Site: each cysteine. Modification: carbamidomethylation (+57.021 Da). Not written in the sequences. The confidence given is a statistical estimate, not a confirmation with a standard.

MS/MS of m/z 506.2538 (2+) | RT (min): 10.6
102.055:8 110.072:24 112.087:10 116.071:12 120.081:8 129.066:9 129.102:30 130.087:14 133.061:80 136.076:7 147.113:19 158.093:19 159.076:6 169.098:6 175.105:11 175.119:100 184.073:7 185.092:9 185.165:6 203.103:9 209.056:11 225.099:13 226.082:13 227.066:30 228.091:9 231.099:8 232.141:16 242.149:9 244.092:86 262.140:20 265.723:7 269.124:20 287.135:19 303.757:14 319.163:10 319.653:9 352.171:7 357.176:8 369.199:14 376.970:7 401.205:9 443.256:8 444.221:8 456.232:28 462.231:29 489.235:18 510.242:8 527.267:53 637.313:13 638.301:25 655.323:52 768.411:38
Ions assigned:
- imm H, 110.072
- imm R-NH3, 112.087
- y1-NH3, 158.093
- internal-AS, 159.076
- y1, 175.119
- internal-SH, 225.099
- b2-H2O, 226.082
- b2-NH3, 227.066
- y2, 232.141
- internal-QL, 242.149
- b2, 244.092
- internal-QAS-H2O, 269.124
- internal-QAS, 287.135
- y6-H2O^2+, 319.163
- y6-NH3^2+, 319.653
- y3-NH3, 352.171
- b3, 357.176
- y3, 369.199
- y4, 456.232
- y5-NH3, 510.242
- y5, 527.267
- y6-H2O, 637.313
- y6-NH3, 638.301
- y6, 655.323
- y7, 768.411
Candidate sequences:
1. DQLQASHGR: very strong
Elemental formula: C40H66N16O15
Error: +3.6 ppm
Bond coverage: 7 of 8
Protein match: Laminin subunit beta-1 (LanB1, P11046)
Protein positions: 1266-1274
Organism: Drosophila melanogaster
Precursor neutral mass: 1010.493 Da
Residues the ladder does not order: D1-Q2

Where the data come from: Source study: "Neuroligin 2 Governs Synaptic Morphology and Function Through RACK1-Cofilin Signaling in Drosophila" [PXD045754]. Species of origin: Drosophila melanogaster. The sample: extract: affinity pull-down. For digestion, trypsin was used. Run on Q Exactive, fragmented with HCD.